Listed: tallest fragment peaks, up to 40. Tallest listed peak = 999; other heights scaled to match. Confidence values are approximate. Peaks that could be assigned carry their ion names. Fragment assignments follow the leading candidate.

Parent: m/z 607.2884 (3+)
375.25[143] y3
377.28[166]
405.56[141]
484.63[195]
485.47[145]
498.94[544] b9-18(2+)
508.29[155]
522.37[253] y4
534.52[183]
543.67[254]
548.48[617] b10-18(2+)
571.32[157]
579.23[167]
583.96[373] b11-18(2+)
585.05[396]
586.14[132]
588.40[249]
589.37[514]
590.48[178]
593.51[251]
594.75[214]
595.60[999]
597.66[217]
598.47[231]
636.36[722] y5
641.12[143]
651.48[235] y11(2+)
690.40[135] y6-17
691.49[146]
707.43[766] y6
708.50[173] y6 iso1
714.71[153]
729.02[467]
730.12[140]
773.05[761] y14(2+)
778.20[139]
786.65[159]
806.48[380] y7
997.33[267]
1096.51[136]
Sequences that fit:
1) QFGGEDHGWVANFSIR | 0.99
Chemical formula: C82H114N24O24 | Calculated mass: 1818.8438 Da | Measured neutral mass: 1818.843 Da | Stretches of unproven order: Q1-F2, G3-E5, D6-W9, S14-R16

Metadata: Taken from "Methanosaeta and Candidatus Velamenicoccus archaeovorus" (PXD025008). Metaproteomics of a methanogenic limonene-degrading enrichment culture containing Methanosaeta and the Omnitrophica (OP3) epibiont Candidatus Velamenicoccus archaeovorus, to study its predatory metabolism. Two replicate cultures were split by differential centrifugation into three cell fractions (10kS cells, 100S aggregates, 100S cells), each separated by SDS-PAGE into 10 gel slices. Proteins were digested with trypsin. The mass spectrometer used was LTQ Orbitrap Velos, with CID as the fragmentation method. Fragment masses are of low resolution, good to about 0.5 m/z.